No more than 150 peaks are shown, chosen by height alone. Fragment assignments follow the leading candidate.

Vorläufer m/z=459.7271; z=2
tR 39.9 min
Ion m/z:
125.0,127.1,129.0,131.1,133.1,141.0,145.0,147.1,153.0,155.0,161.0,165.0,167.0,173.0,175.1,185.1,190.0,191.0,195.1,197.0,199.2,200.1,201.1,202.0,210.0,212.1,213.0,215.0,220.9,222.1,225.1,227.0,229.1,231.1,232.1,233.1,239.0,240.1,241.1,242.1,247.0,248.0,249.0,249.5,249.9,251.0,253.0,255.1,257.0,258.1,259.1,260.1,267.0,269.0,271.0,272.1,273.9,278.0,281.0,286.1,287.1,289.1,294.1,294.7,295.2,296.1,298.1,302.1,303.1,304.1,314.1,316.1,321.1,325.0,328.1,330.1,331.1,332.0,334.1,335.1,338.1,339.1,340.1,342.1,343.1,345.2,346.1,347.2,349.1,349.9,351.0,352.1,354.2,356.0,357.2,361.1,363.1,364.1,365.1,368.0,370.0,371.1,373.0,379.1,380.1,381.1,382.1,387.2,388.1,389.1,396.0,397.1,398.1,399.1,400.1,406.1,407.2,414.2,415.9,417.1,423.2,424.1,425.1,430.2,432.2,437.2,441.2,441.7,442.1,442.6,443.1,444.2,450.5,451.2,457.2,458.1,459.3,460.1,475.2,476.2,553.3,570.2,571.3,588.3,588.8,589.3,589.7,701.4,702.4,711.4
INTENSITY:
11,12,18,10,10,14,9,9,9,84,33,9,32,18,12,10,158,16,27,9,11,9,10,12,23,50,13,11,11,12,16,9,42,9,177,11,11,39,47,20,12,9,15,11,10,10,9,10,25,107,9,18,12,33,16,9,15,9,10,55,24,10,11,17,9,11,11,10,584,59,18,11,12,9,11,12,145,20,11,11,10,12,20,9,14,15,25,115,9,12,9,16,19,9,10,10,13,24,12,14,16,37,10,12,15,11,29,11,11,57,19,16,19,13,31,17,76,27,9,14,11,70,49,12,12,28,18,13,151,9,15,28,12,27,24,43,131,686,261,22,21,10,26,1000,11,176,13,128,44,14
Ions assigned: 232.1 y_2 +GR; 588.3 y_5 +EQV; 442.1 b_4-H2O; 303.1 a_3; 331.1 b_3 or y_3
Candidates:
- LC(cam)GEQVGR - 0.40
Measured neutral mass: 917.440 Da

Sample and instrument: The analysed material came from Homo sapiens. Digestion of the proteins employed trypsin. Run on Orbitrap Fusion Lumos, fragmented with HCD. Fragment masses are of low resolution, good to about 0.5 m/z.